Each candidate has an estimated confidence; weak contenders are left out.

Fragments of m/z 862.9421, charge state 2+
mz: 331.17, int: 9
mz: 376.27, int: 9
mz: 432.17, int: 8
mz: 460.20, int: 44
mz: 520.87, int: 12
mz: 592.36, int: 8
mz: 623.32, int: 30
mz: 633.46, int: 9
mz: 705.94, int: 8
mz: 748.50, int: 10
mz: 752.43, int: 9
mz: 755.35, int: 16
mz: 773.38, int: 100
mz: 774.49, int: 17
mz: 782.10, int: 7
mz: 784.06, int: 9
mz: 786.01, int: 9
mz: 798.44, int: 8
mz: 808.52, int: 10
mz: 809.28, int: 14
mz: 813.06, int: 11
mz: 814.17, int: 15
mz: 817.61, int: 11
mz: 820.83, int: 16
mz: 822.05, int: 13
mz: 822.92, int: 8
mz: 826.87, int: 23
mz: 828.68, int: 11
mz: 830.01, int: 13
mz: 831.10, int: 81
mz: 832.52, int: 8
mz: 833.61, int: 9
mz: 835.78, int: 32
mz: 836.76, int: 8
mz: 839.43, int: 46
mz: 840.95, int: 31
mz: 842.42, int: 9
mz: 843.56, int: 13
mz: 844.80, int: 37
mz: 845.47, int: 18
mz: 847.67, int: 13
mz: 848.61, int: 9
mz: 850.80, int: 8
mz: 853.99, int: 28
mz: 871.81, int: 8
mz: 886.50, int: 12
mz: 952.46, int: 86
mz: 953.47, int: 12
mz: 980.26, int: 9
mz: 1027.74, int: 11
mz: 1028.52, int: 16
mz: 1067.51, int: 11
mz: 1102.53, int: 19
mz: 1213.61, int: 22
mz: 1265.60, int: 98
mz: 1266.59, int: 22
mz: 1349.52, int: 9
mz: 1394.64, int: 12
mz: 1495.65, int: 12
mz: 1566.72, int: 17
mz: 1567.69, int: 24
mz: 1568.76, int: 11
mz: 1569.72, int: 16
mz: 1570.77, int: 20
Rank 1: (+229.16)-TEPTDISESC(+57.02)K(+229.16)
Est. probability: 99%
Formula: C66[13C]8H123N15[15N]2O27S; Theoretical neutral mass: 1723.8704 Da; Precursor mass error: -0.4 ppm; Share of listed intensity explained: 48%; Bonds covered: 8 of 10; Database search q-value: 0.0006; Protein: E3 ubiquitin-protein ligase TRIM33 (Trim33, Q99PP7); Position in protein: 855-865; Species: Mus musculus; Order not shown by the fragments: P3-T4, S9-C10
Peak assignments: b1 at 331.17, y1 at 376.27, a2 at 432.17, b2 at 460.20, y3 at 623.32, y9^2 at 633.46, y4 at 752.43, b5-18 at 755.35, b5 at 773.38, b5 13C at 774.49, y5 at 839.43, parent-18^2 at 853.99, b6 at 886.50, y6 at 952.46, y6 13C at 953.47, y7 at 1067.51, b8 at 1102.53, y9 at 1265.60, y9 13C at 1266.59, b10 at 1349.52, y10 at 1394.64

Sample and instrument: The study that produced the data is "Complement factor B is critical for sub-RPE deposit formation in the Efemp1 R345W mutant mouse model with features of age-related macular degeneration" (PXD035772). organism=Mus musculus. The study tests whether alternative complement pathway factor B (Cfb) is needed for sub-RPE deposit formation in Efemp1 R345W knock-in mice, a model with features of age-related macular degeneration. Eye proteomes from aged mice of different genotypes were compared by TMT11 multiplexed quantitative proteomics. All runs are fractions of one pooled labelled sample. Cleaved with trypsin. Mass spectrometer Orbitrap Fusion Lumos, fragmentation CID. Fragments were measured at unit resolution, so match them within 0.5 m/z.